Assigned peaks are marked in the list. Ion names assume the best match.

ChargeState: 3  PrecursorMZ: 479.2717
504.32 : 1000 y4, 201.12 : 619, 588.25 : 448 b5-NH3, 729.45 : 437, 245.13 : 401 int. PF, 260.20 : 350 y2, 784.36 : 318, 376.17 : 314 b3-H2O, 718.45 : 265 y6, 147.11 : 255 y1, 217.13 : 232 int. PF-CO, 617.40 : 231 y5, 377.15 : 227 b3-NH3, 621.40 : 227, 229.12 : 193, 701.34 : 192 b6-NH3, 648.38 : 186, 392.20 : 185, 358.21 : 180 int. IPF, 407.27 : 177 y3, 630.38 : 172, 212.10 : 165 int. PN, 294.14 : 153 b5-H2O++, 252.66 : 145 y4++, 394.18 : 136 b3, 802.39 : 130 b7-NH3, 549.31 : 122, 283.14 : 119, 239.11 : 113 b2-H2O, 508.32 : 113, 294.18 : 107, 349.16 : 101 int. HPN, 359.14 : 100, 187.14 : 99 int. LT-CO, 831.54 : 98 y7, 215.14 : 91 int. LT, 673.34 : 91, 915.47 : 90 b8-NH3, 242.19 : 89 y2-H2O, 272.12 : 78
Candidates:
1. QQHPNLTIPFLK (0.99)
Modifications: none; Theoretical neutral mass: 1434.7983 Da; Precursor mass error: -3.5 ppm; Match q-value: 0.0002; Measured neutral mass: 1434.793 Da

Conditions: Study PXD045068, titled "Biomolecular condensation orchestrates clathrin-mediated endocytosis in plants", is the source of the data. In terms of species, the sample is from Arabidopsis thaliana. Recorded for this sample: strain: PSB-D; material: cell suspension culture. The peptides come from proteins digested with trypsin. Instrument for these spectra: Q Exactive.